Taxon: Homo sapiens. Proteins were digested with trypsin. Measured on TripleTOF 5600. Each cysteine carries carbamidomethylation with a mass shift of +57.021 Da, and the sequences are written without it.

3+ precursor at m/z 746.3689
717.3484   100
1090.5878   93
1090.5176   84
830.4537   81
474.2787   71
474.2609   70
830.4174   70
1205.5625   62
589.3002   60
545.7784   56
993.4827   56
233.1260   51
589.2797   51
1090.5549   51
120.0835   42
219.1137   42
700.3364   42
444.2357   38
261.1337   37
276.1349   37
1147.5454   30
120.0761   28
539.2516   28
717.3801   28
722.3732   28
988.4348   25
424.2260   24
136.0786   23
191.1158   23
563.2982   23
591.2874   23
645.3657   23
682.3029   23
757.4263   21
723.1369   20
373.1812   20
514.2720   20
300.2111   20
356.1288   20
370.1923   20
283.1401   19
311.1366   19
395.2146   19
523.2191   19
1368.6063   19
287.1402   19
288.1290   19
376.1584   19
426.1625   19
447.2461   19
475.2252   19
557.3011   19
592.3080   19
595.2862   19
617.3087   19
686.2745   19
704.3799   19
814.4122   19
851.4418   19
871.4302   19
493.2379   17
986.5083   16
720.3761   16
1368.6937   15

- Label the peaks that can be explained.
  y4 (474.2609) | y5 (589.3002) | y6 (717.3484) | y8 (993.4827) | y9 (1090.5549) | y9++ (545.7784) | y10 (1205.5625) | b2 (219.1137) | b3 (276.1349) | b7 (722.3732) | b10 (1147.5454) | y2-NH3 (287.1402) | y6-NH3 (700.3364) | b6-H2O (591.2874) | b7-H2O (704.3799) | b8-H2O (851.4418) | a2 (191.1158) | int(FYD) (426.1625) | int(FYDP) (523.2191) | int(IFYD) (539.2516) | imm. F (120.0835) | imm. Y (136.0786)

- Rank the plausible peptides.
  AFGFSVIFYDPYLQDGIER, probability 0.99

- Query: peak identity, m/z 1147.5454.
  m/z 1147.5454 corresponds to b10, i.e. the first 10 residues (AFGFSVIFYD), charge 1+.